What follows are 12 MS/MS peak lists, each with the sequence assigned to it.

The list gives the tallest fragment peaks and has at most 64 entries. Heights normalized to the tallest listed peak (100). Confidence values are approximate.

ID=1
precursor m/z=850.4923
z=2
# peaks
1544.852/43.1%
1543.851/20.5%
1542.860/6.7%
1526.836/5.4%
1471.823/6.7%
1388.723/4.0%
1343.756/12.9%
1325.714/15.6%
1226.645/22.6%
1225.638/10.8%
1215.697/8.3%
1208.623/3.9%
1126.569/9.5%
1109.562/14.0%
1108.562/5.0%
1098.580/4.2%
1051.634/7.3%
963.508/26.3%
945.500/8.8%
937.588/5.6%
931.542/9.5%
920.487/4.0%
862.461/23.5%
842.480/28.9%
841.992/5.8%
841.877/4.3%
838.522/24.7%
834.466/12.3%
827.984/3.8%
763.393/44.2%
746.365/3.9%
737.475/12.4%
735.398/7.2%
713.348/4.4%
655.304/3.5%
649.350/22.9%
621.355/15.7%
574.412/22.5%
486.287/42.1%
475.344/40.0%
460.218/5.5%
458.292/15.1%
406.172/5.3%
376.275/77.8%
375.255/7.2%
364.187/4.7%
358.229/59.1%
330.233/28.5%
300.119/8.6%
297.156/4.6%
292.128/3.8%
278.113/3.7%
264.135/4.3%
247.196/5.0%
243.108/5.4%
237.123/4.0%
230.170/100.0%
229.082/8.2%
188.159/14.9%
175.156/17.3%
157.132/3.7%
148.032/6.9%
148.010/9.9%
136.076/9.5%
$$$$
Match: [TMT6plex]-QQYNVTYVVK[TMT6plex] (prob. 0.99)
Formula: C73[13C]8H128N16[15N]2O21; Theoretical neutral mass: 1698.9711 Da; Bonds covered: 9 of 9; Source protein: Filamin-B (Flnb, Q80X90); Organism: Mus musculus; Measured neutral mass: 1698.970 Da
Labelled peaks: 376.275 = y1 | 475.344 = y2 | 574.412 = y3 | 737.475 = y4 | 838.522 = y5 | 937.588 = y6 | 1051.634 = y7 | 358.229 = b1 | 486.287 = b2 | 649.350 = b3 | 763.393 = b4 | 862.461 = b5 | 963.508 = b6 | 1126.569 = b7 | 1225.638 = b8 | 746.365 = b4-NH3 | 945.500 = b6-H2O | 1108.562 = b7-H2O | 1208.623 = b8-NH3 | 330.233 = a1 | 458.292 = a2 | 621.355 = a3 | 735.398 = a4 | 834.466 = a5 | 1098.580 = a7 | 264.135 = internal QY-CO | 278.113 = internal YN | 292.128 = internal QY | 364.187 = internal VTY | 406.172 = internal QYN | 136.076 = imm Y | 230.170 = intact tag

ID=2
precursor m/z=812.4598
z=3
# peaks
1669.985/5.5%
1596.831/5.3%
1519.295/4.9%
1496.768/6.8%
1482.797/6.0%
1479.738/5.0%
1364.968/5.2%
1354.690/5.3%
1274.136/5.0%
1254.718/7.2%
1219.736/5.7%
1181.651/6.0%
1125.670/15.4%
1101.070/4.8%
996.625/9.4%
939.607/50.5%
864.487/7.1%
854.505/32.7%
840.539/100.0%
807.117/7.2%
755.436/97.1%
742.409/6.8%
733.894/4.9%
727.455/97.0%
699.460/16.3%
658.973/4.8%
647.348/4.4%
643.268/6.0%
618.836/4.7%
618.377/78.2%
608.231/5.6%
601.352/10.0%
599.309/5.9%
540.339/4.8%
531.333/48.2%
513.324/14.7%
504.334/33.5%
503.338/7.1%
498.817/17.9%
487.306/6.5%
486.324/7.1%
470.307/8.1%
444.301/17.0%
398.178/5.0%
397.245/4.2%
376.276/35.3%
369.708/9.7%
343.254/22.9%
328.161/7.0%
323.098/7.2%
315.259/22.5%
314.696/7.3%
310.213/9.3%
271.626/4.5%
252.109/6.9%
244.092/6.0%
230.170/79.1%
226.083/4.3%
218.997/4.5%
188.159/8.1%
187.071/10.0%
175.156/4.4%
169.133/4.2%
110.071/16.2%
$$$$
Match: [TMT6plex]-ITSPVLVGEENNVVHNQK[TMT6plex] (prob. 0.99)
Formula: C101[13C]8H181N27[15N]2O33; Theoretical neutral mass: 2434.3586 Da; Bonds covered: 15 of 17; Source protein: Rho guanine nucleotide exchange factor 12 (Arhgef12, Q8R4H2); Organism: Mus musculus; Measured neutral mass: 2434.358 Da
Labelled peaks: 376.276 = y1 | 504.334 = y2 | 618.377 = y3 | 755.436 = y4 | 854.505 = y5 | 1181.651 = y8 | 1496.768 = y11 | 343.254 = b1 | 444.301 = b2 | 531.333 = b3 | 727.455 = b5 | 840.539 = b6 | 939.607 = b7 | 996.625 = b8 | 1125.670 = b9 | 1254.718 = b10 | 1482.797 = b12 | 486.324 = y2-H2O | 487.306 = y2-NH3 | 601.352 = y3-NH3 | 369.708 = y4-NH3++ | 1479.738 = y11-NH3 | 513.324 = b3-H2O | 315.259 = a1 | 503.338 = a3 | 699.460 = a5 | 187.071 = internal GE | 226.083 = internal EN-H2O | 244.092 = internal EN | 252.109 = internal HN | 310.213 = internal PVL | 328.161 = internal NNV | 397.245 = internal SPVL | 110.071 = imm H | 230.170 = intact tag

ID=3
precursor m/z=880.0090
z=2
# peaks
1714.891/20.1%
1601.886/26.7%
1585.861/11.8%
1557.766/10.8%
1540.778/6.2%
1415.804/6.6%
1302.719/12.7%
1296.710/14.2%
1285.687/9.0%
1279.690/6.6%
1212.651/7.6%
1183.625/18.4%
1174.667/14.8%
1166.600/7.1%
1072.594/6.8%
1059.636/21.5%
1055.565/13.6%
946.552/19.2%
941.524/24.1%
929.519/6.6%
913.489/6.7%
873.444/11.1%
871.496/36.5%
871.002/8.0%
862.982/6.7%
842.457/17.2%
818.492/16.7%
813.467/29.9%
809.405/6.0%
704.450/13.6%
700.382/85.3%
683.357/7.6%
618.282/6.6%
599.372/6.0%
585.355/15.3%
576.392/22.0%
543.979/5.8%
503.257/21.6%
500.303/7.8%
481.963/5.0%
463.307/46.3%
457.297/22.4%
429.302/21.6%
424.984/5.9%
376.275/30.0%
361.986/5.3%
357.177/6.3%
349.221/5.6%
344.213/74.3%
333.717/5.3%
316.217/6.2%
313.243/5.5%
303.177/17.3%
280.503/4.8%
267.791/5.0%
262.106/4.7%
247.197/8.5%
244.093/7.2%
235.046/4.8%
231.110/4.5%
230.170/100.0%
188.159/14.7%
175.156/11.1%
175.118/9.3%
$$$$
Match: [TMT6plex]-NIQDLQNQISK[TMT6plex] (prob. 0.99)
Formula: C70[13C]8H133N19[15N]2O24; Theoretical neutral mass: 1758.0041 Da; Bonds covered: 10 of 10; Source protein: Nesprin-2 (Syne2, Q6ZWQ0); Organism: Mus musculus; Measured neutral mass: 1758.003 Da
Labelled peaks: 376.275 = y1 | 463.307 = y2 | 576.392 = y3 | 704.450 = y4 | 818.492 = y5 | 946.552 = y6 | 1059.636 = y7 | 1174.667 = y8 | 1302.719 = y9 | 1415.804 = y10 | 344.213 = b1 | 457.297 = b2 | 585.355 = b3 | 700.382 = b4 | 813.467 = b5 | 941.524 = b6 | 1055.565 = b7 | 1183.625 = b8 | 1296.710 = b9 | 929.519 = y6-NH3 | 1285.687 = y9-NH3 | 683.357 = b4-NH3 | 1166.600 = b8-NH3 | 1279.690 = b9-NH3 | 316.217 = a1 | 429.302 = a2 | 871.002 = precursor-H2O++ | 871.496 = precursor-NH3++ | 244.093 = internal QD | 357.177 = internal IQD | 230.170 = intact tag

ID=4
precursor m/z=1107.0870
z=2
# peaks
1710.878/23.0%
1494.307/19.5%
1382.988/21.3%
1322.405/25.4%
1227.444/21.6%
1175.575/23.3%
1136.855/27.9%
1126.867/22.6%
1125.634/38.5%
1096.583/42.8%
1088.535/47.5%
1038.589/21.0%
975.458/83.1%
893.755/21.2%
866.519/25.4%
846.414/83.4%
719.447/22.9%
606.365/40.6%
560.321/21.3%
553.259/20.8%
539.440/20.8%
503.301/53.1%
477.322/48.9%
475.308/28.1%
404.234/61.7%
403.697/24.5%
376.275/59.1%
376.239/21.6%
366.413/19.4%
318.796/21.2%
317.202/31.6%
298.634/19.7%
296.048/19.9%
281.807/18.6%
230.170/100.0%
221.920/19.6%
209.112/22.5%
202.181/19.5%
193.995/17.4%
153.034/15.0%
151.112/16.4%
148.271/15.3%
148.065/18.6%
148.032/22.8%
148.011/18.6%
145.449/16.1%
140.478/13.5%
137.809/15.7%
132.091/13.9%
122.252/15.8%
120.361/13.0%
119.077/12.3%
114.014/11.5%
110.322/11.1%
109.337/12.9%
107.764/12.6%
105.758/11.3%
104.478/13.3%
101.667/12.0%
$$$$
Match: [TMT6plex]-SSVGGNDELSATFLETK[TMT6plex] (prob. 0.99)
Formula: C90[13C]8H159N21[15N]2O34; Theoretical neutral mass: 2212.1629 Da; Bonds covered: 13 of 16; Source protein: E3 SUMO-protein ligase RanBP2 (Ranbp2, Q9ERU9); Organism: Mus musculus; Measured neutral mass: 2212.159 Da
Labelled peaks: 376.275 = y1 | 477.322 = y2 | 606.365 = y3 | 719.447 = y4 | 866.519 = y5 | 1125.634 = y8 | 1710.878 = y14 | 317.202 = b1 | 404.234 = b2 | 503.301 = b3 | 560.321 = b4 | 846.414 = b7 | 975.458 = b8 | 1088.535 = b9 | 1175.575 = b10 | 376.239 = a2 | 475.308 = a3 | 230.170 = intact tag

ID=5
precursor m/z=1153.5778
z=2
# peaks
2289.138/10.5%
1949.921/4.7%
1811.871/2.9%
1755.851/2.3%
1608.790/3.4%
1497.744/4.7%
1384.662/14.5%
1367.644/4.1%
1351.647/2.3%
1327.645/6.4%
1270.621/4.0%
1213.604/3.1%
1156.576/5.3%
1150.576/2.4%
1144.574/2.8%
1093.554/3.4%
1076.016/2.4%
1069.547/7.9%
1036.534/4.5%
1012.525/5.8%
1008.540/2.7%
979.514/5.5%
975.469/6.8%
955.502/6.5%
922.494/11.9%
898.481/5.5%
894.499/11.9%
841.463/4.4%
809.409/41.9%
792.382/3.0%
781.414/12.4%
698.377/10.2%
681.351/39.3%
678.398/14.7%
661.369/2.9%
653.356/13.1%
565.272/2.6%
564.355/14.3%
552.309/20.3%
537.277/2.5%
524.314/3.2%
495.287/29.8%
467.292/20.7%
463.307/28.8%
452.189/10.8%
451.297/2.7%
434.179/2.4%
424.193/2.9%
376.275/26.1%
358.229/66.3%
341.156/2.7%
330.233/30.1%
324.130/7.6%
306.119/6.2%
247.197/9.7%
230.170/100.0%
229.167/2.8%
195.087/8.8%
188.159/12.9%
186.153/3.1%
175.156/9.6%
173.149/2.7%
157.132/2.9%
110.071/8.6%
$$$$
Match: [TMT6plex]-QHGEQLGGGGSGGGGYNTSK[TMT6plex] (prob. 0.99)
Formula: C90[13C]8H154N28[15N]2O34; Theoretical neutral mass: 2305.1453 Da; Bonds covered: 19 of 19; Source protein: Pumilio homolog 1 (Pum1, Q80U78); Organism: Mus musculus; Measured neutral mass: 2305.141 Da
Labelled peaks: 376.275 = y1 | 463.307 = y2 | 564.355 = y3 | 678.398 = y4 | 841.463 = y5 | 898.481 = y6 | 955.502 = y7 | 1012.525 = y8 | 1069.547 = y9 | 1156.576 = y10 | 1213.604 = y11 | 1270.621 = y12 | 1327.645 = y13 | 1384.662 = y14 | 1497.744 = y15 | 1811.871 = y18 | 358.229 = b1 | 495.287 = b2 | 552.309 = b3 | 681.351 = b4 | 809.409 = b5 | 922.494 = b6 | 979.514 = b7 | 1036.534 = b8 | 1093.554 = b9 | 1150.576 = b10 | 1351.647 = b13 | 661.369 = y4-NH3 | 1367.644 = y14-NH3 | 1608.790 = y16-NH3 | 792.382 = b5-NH3 | 330.233 = a1 | 467.292 = a2 | 524.314 = a3 | 653.356 = a4 | 781.414 = a5 | 894.499 = a6 | 1008.540 = a8 | 1144.574 = precursor-H2O++ | 195.087 = internal HG | 306.119 = internal HGE-H2O | 324.130 = internal HGE | 452.189 = internal HGEQ | 110.071 = imm H | 230.170 = intact tag

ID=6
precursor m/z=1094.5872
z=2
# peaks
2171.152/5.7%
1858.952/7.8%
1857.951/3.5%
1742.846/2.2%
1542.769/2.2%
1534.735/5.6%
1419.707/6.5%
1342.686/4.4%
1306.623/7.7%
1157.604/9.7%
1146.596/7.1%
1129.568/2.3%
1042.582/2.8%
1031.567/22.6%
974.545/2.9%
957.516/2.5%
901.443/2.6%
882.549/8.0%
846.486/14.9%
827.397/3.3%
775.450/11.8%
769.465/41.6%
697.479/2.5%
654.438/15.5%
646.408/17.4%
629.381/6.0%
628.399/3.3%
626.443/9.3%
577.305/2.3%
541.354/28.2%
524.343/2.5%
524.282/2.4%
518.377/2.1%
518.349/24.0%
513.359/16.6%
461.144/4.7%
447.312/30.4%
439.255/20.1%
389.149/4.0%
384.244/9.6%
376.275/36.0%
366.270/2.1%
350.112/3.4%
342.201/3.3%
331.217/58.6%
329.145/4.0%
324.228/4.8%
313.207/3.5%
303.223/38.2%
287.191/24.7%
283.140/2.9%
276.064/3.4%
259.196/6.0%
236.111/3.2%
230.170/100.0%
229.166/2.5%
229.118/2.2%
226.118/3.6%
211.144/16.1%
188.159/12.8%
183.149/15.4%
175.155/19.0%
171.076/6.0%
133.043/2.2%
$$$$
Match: [TMT6plex]-TPLIDLC[Carbamidomethyl]DGQAEQAAK[TMT6plex] (prob. 0.99)
Formula: C88[13C]8H160N22[15N]2O31S; Theoretical neutral mass: 2187.1611 Da; Bonds covered: 14 of 15; Source protein: Constitutive coactivator of PPAR-gamma-like protein 1 (FAM120A, Q6A0A9); Organism: Mus musculus; Measured neutral mass: 2187.160 Da
Labelled peaks: 376.275 = y1 | 447.312 = y2 | 518.349 = y3 | 646.408 = y4 | 775.450 = y5 | 846.486 = y6 | 974.545 = y7 | 1031.567 = y8 | 1146.596 = y9 | 1306.623 = y10 | 1419.707 = y11 | 1534.735 = y12 | 1857.951 = y15 | 331.217 = b1 | 541.354 = b3 | 654.438 = b4 | 769.465 = b5 | 882.549 = b6 | 1042.582 = b7 | 1157.604 = b8 | 1342.686 = b10 | 1542.769 = b12 | 628.399 = y4-H2O | 629.381 = y4-NH3 | 957.516 = y7-NH3 | 1129.568 = y9-NH3 | 303.223 = a1 | 513.359 = a3 | 626.443 = a4 | 183.149 = internal PL-CO | 211.144 = internal PL | 229.118 = internal ID | 276.064 = internal C[Carbamidomethyl]D | 324.228 = internal PLI | 329.145 = internal QAE | 342.201 = internal LID | 389.149 = internal DLC[Carbamidomethyl] | 439.255 = internal PLID | 461.144 = internal C[Carbamidomethyl]DGQ | 133.043 = imm C(cam) | 230.170 = intact tag | 1858.952 = y15 iso1

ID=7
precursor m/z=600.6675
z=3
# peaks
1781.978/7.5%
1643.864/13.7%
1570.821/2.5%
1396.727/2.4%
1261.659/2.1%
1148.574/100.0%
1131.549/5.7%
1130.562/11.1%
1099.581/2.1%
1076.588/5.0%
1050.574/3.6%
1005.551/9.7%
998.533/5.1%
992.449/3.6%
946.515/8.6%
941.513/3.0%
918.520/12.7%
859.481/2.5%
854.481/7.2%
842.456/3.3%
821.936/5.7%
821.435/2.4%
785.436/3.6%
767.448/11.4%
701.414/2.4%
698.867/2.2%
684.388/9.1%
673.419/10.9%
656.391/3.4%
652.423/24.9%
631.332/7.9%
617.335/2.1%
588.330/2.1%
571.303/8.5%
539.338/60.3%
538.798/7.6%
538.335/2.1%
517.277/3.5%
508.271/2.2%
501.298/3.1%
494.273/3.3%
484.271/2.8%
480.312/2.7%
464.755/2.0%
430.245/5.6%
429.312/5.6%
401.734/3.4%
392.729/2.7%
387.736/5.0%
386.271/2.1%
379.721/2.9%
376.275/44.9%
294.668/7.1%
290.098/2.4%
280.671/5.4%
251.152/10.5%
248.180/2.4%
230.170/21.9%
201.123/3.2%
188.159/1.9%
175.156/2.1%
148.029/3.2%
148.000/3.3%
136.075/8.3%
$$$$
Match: [TMT6plex]-RDSLTGSSDLYK[TMT6plex] (prob. 0.99)
Formula: C72[13C]8H132N18[15N]2O26; Theoretical neutral mass: 1798.9831 Da; Bonds covered: 11 of 11; Source protein: Pumilio homolog 1 (Pum1, Q80U78); Organism: Mus musculus; Measured neutral mass: 1798.981 Da
Labelled peaks: 376.275 = y1 | 539.338 = y2 | 652.423 = y3 | 767.448 = y4 | 854.481 = y5 | 941.513 = y6 | 998.533 = y7 | 1099.581 = y8 | 386.271 = b1 | 501.298 = b2 | 251.152 = b2++ | 588.330 = b3 | 294.668 = b3++ | 701.414 = b4 | 401.734 = b5++ | 859.481 = b6 | 430.245 = b6++ | 946.515 = b7 | 517.277 = b8++ | 1148.574 = b9 | 1261.659 = b10 | 631.332 = b10++ | 698.867 = y11-H2O++ | 484.271 = b2-NH3 | 571.303 = b3-NH3 | 684.388 = b4-NH3 | 785.436 = b5-NH3 | 392.729 = b5-H2O++ | 842.456 = b6-NH3 | 464.755 = b7-H2O++ | 508.271 = b8-H2O++ | 1130.562 = b9-H2O | 1131.549 = b9-NH3 | 673.419 = a4 | 918.520 = a7 | 201.123 = internal SL | 290.098 = internal SSD | 136.075 = imm Y | 230.170 = intact tag

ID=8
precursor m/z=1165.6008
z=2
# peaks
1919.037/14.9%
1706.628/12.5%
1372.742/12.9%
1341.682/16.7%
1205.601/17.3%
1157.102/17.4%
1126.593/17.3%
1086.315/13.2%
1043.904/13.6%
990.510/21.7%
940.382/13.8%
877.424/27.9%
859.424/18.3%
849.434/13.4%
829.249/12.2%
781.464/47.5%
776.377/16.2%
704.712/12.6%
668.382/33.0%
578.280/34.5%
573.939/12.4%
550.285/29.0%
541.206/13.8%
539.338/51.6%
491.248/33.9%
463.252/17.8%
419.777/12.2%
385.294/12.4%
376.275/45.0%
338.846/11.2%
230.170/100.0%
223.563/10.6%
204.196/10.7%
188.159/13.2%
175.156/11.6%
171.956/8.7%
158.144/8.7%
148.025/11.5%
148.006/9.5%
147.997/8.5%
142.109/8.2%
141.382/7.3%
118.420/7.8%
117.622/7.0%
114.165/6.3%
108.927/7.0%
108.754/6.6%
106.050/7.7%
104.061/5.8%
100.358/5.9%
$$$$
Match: [TMT6plex]-TC[Carbamidomethyl]SPTTLSQASADLEYK[TMT6plex] (prob. 0.99)
Formula: C94[13C]8H166N22[15N]2O35S; Theoretical neutral mass: 2329.1877 Da; Bonds covered: 10 of 16; Source protein: E3 ubiquitin/ISG15 ligase TRIM25 (Trim25, Q61510); Organism: Mus musculus; Measured neutral mass: 2329.187 Da
Labelled peaks: 376.275 = y1 | 539.338 = y2 | 668.382 = y3 | 781.464 = y4 | 491.248 = b2 | 578.280 = b3 | 776.377 = b5 | 877.424 = b6 | 990.510 = b7 | 1205.601 = b9 | 859.424 = b6-H2O | 463.252 = a2 | 550.285 = a3 | 849.434 = a6 | 230.170 = intact tag

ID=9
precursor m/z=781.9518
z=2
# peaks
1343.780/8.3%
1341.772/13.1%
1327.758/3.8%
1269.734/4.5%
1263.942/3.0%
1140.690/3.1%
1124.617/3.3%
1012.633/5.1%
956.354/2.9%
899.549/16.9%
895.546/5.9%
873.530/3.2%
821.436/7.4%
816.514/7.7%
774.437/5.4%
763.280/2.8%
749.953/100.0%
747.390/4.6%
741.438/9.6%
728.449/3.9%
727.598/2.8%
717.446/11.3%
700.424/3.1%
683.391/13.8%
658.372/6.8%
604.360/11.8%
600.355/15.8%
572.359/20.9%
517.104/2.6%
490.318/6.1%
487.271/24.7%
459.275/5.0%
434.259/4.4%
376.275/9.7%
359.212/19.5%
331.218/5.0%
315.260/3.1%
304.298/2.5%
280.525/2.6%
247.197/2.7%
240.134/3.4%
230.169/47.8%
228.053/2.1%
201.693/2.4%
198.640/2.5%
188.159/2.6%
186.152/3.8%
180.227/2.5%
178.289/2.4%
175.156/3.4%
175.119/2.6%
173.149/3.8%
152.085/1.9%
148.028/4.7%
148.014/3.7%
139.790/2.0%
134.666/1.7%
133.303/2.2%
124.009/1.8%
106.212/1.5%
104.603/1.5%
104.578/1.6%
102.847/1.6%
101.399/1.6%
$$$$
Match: [TMT6plex]-EQIM[Oxidation]VLNNK[TMT6plex] (prob. 0.99)
Formula: C62[13C]8H121N15[15N]2O20S; Theoretical neutral mass: 1561.8904 Da; Bonds covered: 8 of 8; Measured neutral mass: 1561.889 Da
Labelled peaks: 376.275 = y1 | 490.318 = y2 | 604.360 = y3 | 717.446 = y4 | 816.514 = y5 | 359.212 = b1 | 487.271 = b2 | 600.355 = b3 | 747.390 = b4 | 700.424 = y4-NH3 | 899.549 = y6-CH4SO | 1012.633 = y7-CH4SO | 1140.690 = y8-CH4SO | 683.391 = b4-CH4SO | 895.546 = b6-CH4SO | 331.218 = a1 | 459.275 = a2 | 572.359 = a3 | 749.953 = precursor-CH4SO++ | 230.169 = intact tag

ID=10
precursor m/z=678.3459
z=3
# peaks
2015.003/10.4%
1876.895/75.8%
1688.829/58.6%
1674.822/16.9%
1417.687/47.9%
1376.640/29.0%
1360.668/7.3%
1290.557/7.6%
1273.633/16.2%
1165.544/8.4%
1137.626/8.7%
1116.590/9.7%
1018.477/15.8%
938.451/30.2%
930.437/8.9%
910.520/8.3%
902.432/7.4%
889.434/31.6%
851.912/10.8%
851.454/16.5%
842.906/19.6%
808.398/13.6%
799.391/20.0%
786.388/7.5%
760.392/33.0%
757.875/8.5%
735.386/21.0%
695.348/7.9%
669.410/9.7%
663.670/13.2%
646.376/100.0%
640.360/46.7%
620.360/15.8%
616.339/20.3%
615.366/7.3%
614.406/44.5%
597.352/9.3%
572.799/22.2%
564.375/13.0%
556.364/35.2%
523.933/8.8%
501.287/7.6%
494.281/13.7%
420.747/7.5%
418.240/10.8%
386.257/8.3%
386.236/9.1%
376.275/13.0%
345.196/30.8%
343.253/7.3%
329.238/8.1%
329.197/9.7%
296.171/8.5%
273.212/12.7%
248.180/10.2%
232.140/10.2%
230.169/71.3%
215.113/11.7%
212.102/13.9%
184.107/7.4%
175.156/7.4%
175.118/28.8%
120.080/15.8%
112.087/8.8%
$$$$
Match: [TMT6plex]-DVGRPNFEESGPTSVGR (prob. 0.99)
Formula: C83[13C]4H138N25[15N]O30; Theoretical neutral mass: 2032.0177 Da; Bonds covered: 14 of 16; Source protein: GRB10-interacting GYF protein 2 (Gigyf2, Q6Y7W8); Organism: Mus musculus; Measured neutral mass: 2032.016 Da
Labelled peaks: 175.118 = y1 | 232.140 = y2 | 418.240 = y4 | 616.339 = y6 | 760.392 = y8 | 889.434 = y9 | 1018.477 = y10 | 1165.544 = y11 | 1376.640 = y13 | 1688.829 = y16 | 345.196 = b1 | 501.287 = b3 | 329.197 = b4++ | 572.799 = b8++ | 1273.633 = b9 | 1360.668 = b10 | 1417.687 = b11 | 757.875 = b12++ | 808.398 = b13++ | 851.912 = b14++ | 215.113 = y2-NH3 | 640.360 = b4-NH3 | 851.454 = b6-NH3 | 799.391 = b13-H2O++ | 842.906 = b14-H2O++ | 184.107 = internal PN-CO | 212.102 = internal PN | 112.087 = imm R-NH3 | 120.080 = imm F | 230.169 = intact tag

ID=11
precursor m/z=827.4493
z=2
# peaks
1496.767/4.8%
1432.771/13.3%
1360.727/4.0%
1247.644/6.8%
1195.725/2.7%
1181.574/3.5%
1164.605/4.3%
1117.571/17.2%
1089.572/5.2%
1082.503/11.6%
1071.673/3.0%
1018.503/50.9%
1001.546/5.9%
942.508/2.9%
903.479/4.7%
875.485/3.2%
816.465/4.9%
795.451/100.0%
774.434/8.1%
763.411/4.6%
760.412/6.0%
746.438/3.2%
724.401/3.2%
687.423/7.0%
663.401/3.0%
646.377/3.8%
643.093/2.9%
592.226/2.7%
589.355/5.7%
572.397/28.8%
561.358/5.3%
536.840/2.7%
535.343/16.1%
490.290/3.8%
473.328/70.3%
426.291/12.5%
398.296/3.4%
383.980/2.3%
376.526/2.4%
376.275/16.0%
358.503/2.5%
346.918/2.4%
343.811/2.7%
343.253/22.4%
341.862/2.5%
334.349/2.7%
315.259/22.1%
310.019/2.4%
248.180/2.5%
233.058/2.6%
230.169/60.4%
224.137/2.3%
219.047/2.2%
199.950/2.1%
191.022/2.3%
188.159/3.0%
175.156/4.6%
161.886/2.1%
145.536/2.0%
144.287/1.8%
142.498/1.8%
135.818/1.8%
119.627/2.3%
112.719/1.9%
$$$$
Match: [TMT6plex]-LM[Oxidation]YGQEDVPK[TMT6plex] (prob. 0.99)
Formula: C68[13C]8H122N14[15N]2O22S; Theoretical neutral mass: 1652.8849 Da; Bonds covered: 8 of 9; Source protein: Large ribosomal subunit protein mL45 (Mrpl45, Q9D0Q7); Organism: Mus musculus; Measured neutral mass: 1652.884 Da
Labelled peaks: 376.275 = y1 | 473.328 = y2 | 572.397 = y3 | 687.423 = y4 | 816.465 = y5 | 1001.546 = y7 | 1164.605 = y8 | 343.253 = b1 | 490.290 = b2 | 1082.503 = b7 | 1181.574 = b8 | 1247.644 = y9-CH4SO | 426.291 = b2-CH4SO | 589.355 = b3-CH4SO | 646.377 = b4-CH4SO | 774.434 = b5-CH4SO | 903.479 = b6-CH4SO | 1018.503 = b7-CH4SO | 1117.571 = b8-CH4SO | 315.259 = a1 | 795.451 = precursor-CH4SO++ | 230.169 = intact tag

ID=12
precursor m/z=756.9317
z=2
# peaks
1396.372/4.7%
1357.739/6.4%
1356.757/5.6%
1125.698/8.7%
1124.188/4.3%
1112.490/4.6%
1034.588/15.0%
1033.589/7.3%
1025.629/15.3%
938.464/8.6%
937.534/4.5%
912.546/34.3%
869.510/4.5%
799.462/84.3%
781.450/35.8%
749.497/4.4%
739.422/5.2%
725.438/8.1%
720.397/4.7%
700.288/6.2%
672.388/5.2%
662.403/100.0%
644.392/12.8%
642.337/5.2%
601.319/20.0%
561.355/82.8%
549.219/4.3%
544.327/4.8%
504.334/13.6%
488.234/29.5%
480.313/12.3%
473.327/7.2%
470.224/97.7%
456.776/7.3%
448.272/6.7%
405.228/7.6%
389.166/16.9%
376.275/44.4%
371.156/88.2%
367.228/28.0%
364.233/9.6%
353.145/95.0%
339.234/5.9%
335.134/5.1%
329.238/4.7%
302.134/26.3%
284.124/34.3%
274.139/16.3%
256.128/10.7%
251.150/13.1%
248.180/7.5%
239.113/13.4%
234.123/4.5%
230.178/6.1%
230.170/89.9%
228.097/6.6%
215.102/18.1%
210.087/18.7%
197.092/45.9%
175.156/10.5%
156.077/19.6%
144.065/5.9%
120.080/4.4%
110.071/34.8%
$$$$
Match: [Acetyl]-TASSVLLHTGQK[TMT6plex] (prob. 0.99)
Formula: C63[13C]4H114N17[15N]O21; Theoretical neutral mass: 1511.8510 Da; Bonds covered: 11 of 11; Measured neutral mass: 1511.849 Da
Labelled peaks: 376.275 = y1 | 504.334 = y2 | 561.355 = y3 | 662.403 = y4 | 799.462 = y5 | 912.546 = y6 | 456.776 = y6++ | 1025.629 = y7 | 144.065 = b1 | 215.102 = b2 | 302.134 = b3 | 389.166 = b4 | 488.234 = b5 | 601.319 = b6 | 544.327 = y3-NH3 | 644.392 = y4-H2O | 781.450 = y5-H2O | 197.092 = b2-H2O | 284.124 = b3-H2O | 371.156 = b4-H2O | 470.224 = b5-H2O | 274.139 = a3 | 239.113 = internal HT | 251.150 = internal LH | 364.233 = internal LLH | 110.071 = imm H | 230.170 = intact tag

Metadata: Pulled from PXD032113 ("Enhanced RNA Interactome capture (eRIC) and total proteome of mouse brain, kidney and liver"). In terms of species, the sample is from Mus musculus. Ex vivo enhanced RNA interactome capture (eRIC) was used to define the RNA-bound proteomes of mouse brain, kidney and liver, comparing UV-crosslinked organ cryosections with non-crosslinked controls and with the total proteome input. Digestion was done with trypsin. The data come from Orbitrap Fusion Lumos.